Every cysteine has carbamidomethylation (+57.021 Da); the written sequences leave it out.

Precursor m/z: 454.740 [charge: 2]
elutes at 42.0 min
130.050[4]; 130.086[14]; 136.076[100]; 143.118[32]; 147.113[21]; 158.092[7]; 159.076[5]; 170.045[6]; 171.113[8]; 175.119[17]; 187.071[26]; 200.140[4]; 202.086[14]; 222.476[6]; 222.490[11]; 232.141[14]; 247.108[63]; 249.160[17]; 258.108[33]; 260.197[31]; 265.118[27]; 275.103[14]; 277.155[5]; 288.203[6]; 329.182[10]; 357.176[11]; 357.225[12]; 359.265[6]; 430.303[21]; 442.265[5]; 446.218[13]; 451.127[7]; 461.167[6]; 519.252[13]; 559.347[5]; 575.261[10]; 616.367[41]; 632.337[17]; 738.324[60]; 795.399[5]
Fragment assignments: 147.113 [y1+], 260.197 [y2+], 359.265 [y3+], 430.303 [y4+], 559.347 [y5+], 616.367 [y6+], 130.086 [y1-NH3+], 275.103 [b2-H2O+], 461.167 [b4-H2O+], 265.118 [a2+], 143.118 [AV-CO internal], 159.076 [GE-CO internal], 171.113 [AV internal], 187.071 [GE internal], 258.108 [GEA internal], 357.176 [GEAV internal], 136.076 [immonium Y]
Proposed sequence: EYGEAVLK 99%
Modifications: none
Formula: C41H65N9O14
Intensity explained: 55%
Cleavages seen: 6 of 7
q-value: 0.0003
Source protein: phosphoglucomutase (alpha-D-glucose-1,6-bisphosphate-dependent) (KK1_025091, A0A151SE71)

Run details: Sample origin: Cajanus cajan. Conditions of this sample: material: leaf. The proteins underwent trypsin digestion. Measurements were performed with Q Exactive HF as the instrument.